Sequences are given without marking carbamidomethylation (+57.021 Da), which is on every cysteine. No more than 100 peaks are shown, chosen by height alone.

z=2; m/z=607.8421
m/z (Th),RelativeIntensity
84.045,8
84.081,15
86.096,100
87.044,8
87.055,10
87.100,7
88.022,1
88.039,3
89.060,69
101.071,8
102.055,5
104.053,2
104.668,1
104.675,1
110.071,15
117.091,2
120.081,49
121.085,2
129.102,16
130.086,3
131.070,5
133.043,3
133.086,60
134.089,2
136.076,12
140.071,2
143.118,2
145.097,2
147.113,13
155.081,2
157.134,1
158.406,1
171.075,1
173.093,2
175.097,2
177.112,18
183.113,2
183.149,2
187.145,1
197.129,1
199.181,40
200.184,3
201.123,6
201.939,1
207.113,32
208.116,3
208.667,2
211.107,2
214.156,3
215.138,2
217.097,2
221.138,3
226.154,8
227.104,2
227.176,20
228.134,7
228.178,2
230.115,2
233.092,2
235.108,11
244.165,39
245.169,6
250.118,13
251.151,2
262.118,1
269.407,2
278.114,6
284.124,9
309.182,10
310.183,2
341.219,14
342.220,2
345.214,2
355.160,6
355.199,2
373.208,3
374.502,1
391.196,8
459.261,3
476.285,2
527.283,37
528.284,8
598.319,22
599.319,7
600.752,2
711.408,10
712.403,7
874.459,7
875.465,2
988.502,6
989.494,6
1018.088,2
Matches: {"LLNYIAPGEPK": "99%"}
Modifications: none; Theoretical neutral mass: 1213.6707 Da; Matched intensity: 56%; Source protein: Motility protein A (motA, P65410); Protein positions: 241-251; Protein's organism: Helicobacter pylori; Observed mass: 1213.670 Da; Residues the ladder does not order: P7-G8
Marked peaks:
Imm-E-H2O 84.045
Imm-K-NH3 84.081
Imm-L/I 86.096
Imm-N 87.055
Imm-L/I isotope 87.100
Imm-E 102.055
y1-H2O 129.102
y1-NH3 130.086
Imm-Y 136.076
y1 147.113
internal-PG 155.081
a2 199.181
a2 isotope 200.184
y2-H2O 226.154
internal-EP 227.104
b2 227.176
internal-LN 228.134
b2 isotope 228.178
y2 244.165
y2 isotope 245.169
internal-NY-CO 250.118
internal-NY 278.114
internal-PGE 284.124
b3 341.219
b3 isotope 342.220
internal-APGE 355.160
y3-H2O 355.199
y3 373.208
internal-LNY 391.196
y5 527.283
y5 isotope 528.284
y6 598.319
y6 isotope 599.319
y7 711.408
y8 874.459
y8 isotope 875.465
y9 988.502

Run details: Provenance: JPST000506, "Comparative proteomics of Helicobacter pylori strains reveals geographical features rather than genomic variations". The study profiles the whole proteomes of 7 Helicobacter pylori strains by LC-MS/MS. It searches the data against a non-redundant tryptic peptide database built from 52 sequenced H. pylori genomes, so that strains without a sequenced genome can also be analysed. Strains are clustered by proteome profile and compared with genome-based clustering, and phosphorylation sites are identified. The sample: organism: Helicobacter pylori. Protein digestion was performed with trypsin.